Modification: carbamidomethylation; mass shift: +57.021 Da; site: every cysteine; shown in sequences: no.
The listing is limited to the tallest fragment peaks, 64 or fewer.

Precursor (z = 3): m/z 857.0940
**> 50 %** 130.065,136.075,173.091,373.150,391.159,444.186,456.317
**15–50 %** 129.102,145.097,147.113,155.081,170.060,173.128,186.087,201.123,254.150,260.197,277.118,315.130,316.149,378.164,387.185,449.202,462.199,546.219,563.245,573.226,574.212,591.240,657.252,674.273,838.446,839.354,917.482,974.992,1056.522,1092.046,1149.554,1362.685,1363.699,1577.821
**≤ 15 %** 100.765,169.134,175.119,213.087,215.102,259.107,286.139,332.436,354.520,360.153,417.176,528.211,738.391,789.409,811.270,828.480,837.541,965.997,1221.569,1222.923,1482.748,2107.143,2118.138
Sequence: ATVDAYDGTVTLYQQDEKDPVLK
Certainty: near certain
Mods: none | Precursor mass error: +0.2 ppm | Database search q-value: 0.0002 | Taxon: Mycobacterium tuberculosis | Precursor neutral mass: 2568.260 Da
Fragment assignments: 456.317 is y4, 136.075 is Y immonium, 173.091 is b2, 129.102 is y1-H2O, 145.097 is a2, 1056.522 is y18++, 254.150 is b3-H2O, 147.113 is y1, 974.992 is y17++, 1363.699 is y11 isotope, 316.149 is internal TVD, 260.197 is y2, 1149.554 is y20++, 917.482 is y16++, 1362.685 is y11, 838.446 is y14++, 387.185 is b4, 155.081 is b2-H2O, 1092.046 is y19++, 449.202 is internal VDAY, 286.139 is internal VDA, 828.480 is y7, 965.997 is y17-H2O++, 738.391 is y12++

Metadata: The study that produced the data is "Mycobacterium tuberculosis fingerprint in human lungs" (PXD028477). Species in the dataset: Homo sapiens and Mycobacterium tuberculosis H37Rv. Conditions of this sample: material: exhaled breath condensate; extract: total protein, trypsin digest. Protease for the digest: trypsin. The experiment used Q Exactive HF-X as its mass spectrometer.